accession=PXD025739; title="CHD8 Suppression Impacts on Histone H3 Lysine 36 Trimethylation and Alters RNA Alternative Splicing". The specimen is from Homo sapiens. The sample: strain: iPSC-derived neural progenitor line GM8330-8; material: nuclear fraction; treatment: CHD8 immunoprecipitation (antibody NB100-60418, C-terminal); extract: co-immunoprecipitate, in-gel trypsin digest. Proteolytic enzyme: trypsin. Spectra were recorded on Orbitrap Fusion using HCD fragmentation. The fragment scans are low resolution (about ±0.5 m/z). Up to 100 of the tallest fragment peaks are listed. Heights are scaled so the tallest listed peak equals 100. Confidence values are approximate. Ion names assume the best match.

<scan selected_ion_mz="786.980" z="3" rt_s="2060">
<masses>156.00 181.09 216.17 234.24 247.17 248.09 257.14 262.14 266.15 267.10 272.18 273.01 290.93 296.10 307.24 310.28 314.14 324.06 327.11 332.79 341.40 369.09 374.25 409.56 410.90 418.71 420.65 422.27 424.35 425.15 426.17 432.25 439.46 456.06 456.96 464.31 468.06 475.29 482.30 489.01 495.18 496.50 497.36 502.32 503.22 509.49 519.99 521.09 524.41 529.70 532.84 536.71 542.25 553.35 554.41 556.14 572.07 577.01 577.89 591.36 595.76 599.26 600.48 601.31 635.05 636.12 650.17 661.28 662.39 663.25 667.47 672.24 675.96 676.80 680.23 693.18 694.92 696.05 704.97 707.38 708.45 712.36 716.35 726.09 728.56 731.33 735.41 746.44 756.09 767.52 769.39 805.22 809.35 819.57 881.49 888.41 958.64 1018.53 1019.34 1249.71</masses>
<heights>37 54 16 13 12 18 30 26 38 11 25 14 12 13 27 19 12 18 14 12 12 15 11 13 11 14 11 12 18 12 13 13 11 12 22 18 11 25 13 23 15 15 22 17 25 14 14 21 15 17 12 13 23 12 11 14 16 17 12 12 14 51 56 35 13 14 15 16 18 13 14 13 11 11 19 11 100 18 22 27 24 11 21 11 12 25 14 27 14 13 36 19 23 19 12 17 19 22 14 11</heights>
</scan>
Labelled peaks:
156.00  y1
257.14  y2
503.22  y4
661.28  y6
805.22  y8
577.01  y11^2+
731.33  y14^2+
809.35  y16^2+
1018.53  y20^2+
324.06  b2
296.10  a2
Peptide: YC(+57.02)TETSGVHGDSPYGSGTMDTH
Chance of being right: 99%
Monoisotopic mass: 2357.9165 Da; Bond coverage: 9 of 21; Taxon: Homo sapiens; Neutral mass: 2357.918 Da